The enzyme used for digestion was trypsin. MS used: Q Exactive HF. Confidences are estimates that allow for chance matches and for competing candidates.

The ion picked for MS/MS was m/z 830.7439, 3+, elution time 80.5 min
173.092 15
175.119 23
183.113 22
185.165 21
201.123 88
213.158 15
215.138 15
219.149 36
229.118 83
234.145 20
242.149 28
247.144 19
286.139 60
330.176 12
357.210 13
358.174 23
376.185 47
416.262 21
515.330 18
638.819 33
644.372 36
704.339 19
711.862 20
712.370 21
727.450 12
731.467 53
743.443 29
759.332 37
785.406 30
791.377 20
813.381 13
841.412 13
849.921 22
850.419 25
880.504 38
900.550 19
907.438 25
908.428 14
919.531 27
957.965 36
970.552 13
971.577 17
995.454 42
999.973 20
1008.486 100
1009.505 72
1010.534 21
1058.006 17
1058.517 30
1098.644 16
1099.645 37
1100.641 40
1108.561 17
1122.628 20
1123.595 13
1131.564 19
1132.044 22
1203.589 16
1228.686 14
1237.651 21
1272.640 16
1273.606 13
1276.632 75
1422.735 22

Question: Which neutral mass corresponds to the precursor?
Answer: 2489.210 Da, calculated as (m/z − 1.00728) × 3.

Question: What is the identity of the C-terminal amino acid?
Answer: R = arginine.

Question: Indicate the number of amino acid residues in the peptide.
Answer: The peptide is 21 residues long.

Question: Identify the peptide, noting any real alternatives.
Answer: EVFVTTDEFGQDLEHVEVLQR
Reliability: 0.99

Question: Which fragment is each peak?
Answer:
* 1008.486 = y17²⁺
* 201.123 = a2
* 229.118 = b2
* 376.185 = b3
* 880.504 = y7
* 219.149 = int(VF-CO)
* 644.372 = y5
* 957.965 = y16²⁺
* 785.406 = y13²⁺
* 743.443 = y6
* 242.149 = int(LQ)
* 850.419 = y14²⁺ M+1
* 907.438 = y15²⁺
* 358.174 = b3-H2O
* 175.119 = y1
* 1422.735 = y12
* 849.921 = y14²⁺
* 1237.651 = y10
* 185.165 = int(VL-CO)
* 416.262 = y3
* 712.370 = y12²⁺ M+1
* 711.862 = y12²⁺
* 1122.628 = y9
* 999.973 = y17-NH3²⁺
* 1131.564 = y19²⁺
* 247.144 = int(VF)
* 515.330 = y4
* 213.158 = int(VL)
* 841.412 = y14-NH3²⁺

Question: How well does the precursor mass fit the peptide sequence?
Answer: Computed m/z 830.7431, giving +1.0 ppm error.

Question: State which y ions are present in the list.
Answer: y1, y3, y4, y5, y6, y7, y9, y10, y12, y13, y14, y15, y16, y17 and y19.

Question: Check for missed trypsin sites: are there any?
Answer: No.

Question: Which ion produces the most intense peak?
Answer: At m/z 1008.486 the ion is y17²⁺, which denotes the last 17 residues (TTDEFGQDLEHVEVLQR), charge 2+.